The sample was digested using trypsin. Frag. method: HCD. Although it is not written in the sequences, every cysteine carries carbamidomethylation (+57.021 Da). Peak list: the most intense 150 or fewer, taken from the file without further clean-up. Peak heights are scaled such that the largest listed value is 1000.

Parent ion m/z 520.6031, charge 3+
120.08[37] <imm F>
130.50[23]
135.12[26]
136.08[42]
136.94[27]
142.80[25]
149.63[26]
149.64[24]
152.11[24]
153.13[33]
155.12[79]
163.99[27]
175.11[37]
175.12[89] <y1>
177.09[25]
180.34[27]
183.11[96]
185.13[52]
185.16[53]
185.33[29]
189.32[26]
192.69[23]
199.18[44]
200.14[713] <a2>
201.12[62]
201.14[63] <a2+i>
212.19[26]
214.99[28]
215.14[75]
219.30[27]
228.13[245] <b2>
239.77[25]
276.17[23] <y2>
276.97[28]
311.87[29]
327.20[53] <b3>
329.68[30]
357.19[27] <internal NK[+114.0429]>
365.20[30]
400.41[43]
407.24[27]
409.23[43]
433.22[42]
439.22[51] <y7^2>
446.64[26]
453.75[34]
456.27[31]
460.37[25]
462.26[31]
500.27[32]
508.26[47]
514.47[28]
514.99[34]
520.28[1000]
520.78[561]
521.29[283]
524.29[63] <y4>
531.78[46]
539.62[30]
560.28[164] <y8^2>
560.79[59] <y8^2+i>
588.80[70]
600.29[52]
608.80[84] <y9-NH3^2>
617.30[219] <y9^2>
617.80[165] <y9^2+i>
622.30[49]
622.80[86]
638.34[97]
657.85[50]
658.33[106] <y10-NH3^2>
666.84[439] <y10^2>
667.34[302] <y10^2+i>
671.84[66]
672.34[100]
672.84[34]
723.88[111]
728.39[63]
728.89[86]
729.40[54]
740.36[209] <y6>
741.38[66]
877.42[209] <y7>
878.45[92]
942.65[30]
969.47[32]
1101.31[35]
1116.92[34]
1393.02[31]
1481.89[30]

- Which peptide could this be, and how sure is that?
  NLVNK[+114.0429]HSETFTR
Chance of being right: 99%

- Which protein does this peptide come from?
  COP9 signalosome complex subunit 3 (COPS3, Q9UNS2), residues 277 to 288.

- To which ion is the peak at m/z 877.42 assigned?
  For m/z 877.42, the assignment is y7: the last 7 residues (HSETFTR), charge 1+.

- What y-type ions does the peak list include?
  y1, y2, y4, y6, y7, y8, y9 and y10.

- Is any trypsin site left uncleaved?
  Missed cleavages: none.